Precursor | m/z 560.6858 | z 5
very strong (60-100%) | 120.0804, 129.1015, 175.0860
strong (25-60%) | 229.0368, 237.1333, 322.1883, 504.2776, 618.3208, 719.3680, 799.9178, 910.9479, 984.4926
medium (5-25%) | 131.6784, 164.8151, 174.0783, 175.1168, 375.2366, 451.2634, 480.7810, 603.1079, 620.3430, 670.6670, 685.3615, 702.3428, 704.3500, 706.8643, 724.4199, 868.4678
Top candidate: KEKETLAVNYEKEEEFLTNELSR
P(correct): 90%
Theoretical neutral mass: 2798.3974 Da | Backbone bonds with an ion: 7 of 22 | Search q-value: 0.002 | Protein: Coiled-coil domain-containing protein 6 (CCDC6, Q16204) | Protein's organism: Homo sapiens | Observed mass: 2798.393 Da | Order not fixed by the main ion series: K1-E15, L21-S22
Labelled peaks:
| m/z | ion |
|---|---|
| 175.12 | y1 |
| 375.24 | y3 |
| 504.28 | y4 |
| 618.32 | y5 |
| 719.37 | y6 |
| 910.95 | b15^2 |
| 984.49 | b16^2 |
| 702.34 | y6-NH3 |
| 120.08 | imm(F) |

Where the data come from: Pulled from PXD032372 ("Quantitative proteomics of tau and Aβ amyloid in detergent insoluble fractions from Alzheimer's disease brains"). This one is from Homo sapiens. Proteins were proteolysed with Lys-N. Instrument: Orbitrap Eclipse; fragmentation: HCD.